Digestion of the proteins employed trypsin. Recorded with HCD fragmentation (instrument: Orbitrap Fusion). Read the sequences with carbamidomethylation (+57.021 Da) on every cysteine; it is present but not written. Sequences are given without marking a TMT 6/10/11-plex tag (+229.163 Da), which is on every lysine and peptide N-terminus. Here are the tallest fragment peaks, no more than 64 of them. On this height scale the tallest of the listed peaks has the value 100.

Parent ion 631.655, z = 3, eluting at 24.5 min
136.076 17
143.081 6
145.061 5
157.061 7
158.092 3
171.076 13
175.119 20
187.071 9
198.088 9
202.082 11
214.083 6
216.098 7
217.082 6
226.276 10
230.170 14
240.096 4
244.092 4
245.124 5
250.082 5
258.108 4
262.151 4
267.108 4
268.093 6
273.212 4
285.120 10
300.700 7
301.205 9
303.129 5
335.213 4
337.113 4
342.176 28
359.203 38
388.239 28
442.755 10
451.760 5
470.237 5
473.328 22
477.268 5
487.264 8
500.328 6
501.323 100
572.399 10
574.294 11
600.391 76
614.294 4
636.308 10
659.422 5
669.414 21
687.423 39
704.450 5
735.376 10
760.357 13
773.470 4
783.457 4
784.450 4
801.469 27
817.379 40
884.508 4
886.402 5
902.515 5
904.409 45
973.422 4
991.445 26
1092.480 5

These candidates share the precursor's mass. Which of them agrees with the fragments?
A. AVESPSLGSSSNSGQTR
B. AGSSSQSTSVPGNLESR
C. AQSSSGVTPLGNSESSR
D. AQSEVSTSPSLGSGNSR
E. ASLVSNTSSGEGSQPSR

Best fit: E
Matching b and y ions: 2 for A, 3 for B, 3 for C, 3 for D and 17 for E.

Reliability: 0.99
Fragment assignments: 145.061 = internal SG, 158.092 = y1-NH3, 175.119 = y1, 187.071 = internal GE, 198.088 = internal NT-H2O, 202.082 = internal SN, 216.098 = internal NT, 230.170 = intact tag, 244.092 = internal GEG, 245.124 = y2-NH3, 262.151 = y2, 273.212 = a1, 285.120 = internal SNT-H2O, 301.205 = b1, 303.129 = internal SNT, 342.176 = y3-NH3, 359.203 = y3, 388.239 = b2, 470.237 = y4-NH3, 473.328 = a3, 487.264 = y4, 501.323 = b3, 572.399 = a4, 574.294 = y5, 600.391 = b4, 614.294 = y6-NH3, 669.414 = b5-H2O, 687.423 = b5, 760.357 = y7, 773.470 = a6, 783.457 = b6-H2O, 801.469 = b6, 817.379 = y8, 884.508 = b7-H2O, 886.402 = y9-H2O, 902.515 = b7, 904.409 = y9, 991.445 = y10, 1092.480 = y11